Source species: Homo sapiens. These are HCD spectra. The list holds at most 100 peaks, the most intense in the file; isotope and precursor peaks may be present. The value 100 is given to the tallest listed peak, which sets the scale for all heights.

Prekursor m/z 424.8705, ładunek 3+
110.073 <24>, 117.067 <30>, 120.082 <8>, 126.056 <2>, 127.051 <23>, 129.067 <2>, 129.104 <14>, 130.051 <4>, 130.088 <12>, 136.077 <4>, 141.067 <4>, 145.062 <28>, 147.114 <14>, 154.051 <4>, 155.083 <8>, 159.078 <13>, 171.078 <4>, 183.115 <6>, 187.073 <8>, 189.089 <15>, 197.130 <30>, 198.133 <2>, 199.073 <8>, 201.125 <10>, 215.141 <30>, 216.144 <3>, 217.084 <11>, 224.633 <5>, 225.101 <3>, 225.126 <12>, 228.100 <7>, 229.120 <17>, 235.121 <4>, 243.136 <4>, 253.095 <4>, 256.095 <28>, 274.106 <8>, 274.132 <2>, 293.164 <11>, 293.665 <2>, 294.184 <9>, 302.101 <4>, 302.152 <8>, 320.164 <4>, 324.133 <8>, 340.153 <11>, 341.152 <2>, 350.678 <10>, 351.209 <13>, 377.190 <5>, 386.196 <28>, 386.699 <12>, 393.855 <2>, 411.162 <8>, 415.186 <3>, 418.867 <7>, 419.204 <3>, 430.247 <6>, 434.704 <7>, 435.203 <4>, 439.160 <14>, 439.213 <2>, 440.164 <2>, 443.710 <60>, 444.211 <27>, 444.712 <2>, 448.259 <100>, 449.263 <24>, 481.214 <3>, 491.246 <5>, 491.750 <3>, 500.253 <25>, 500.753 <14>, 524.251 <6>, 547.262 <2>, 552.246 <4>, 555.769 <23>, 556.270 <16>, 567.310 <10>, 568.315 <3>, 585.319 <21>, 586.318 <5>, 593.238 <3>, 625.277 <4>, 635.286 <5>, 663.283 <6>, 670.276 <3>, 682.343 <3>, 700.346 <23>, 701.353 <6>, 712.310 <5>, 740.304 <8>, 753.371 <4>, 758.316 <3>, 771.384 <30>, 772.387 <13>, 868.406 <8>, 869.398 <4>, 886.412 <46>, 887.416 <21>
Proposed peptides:
1) GSELDADHPGFK 99%
Theoretical neutral mass: 1271.5782 Da | Precursor error: +9.0 ppm | Intensity explained: 86% | Neutral mass: 1271.590 Da
Assignments: 448.259 y4, 443.710 y8²⁺, 886.412 y8, 215.141 internal EL-CO, 117.067 a2, 771.384 y7, 386.196 y7²⁺, 145.062 b2, 256.095 b3-H2O, 444.211 y8²⁺+i, 500.253 y9²⁺, 110.073 imm H, 449.263 y4+i, 700.346 y6, 555.769 y10-H2O²⁺, 127.051 b2-H2O, 887.416 y8+i, 585.319 y5, 229.120 internal LD, 556.270 y10-H2O²⁺+i, 189.089 internal SE-CO, 129.104 y1-H2O, 500.753 y9²⁺+i, 439.160 internal DADH, 147.114 y1, 159.078 internal DA-CO, 351.209 y3, 772.387 y7+i, 225.126 internal EL-H2O, 130.088 y1-NH3, 386.699 y7²⁺+i, 217.084 internal SE, 293.164 y5²⁺, 350.678 y6²⁺, 201.125 internal LD-CO, 294.184 y2, 274.106 b3, 187.073 internal DA, 155.083 internal PG, 302.152 internal PGF, 868.406 y8-H2O, 324.133 internal ADH, 120.082 imm F, 199.073 internal SE-H2O, 418.867 precursor-H2O³⁺, 434.704 y8-H2O²⁺, 701.353 y6+i, 430.247 y4-H2O, 586.318 y5+i, 377.190 y7-H2O²⁺, 224.633 y4²⁺, 491.246 y9-H2O²⁺, 243.136 internal EL, 435.203 y8-H2O²⁺+i, 253.095 internal DH, 753.371 y7-H2O, 235.121 internal HP, 302.101 internal DAD, 491.750 y9-H2O²⁺+i, 225.101 internal DH-CO, 415.186 internal LDAD, 682.343 y6-H2O, 419.204 precursor-H2O³⁺+i, 216.144 internal EL-CO+i, 670.276 b7-H2O, 440.164 internal DADH+i, 293.665 y5²⁺+i, 444.712 y8²⁺+2i, 439.213 internal HPGF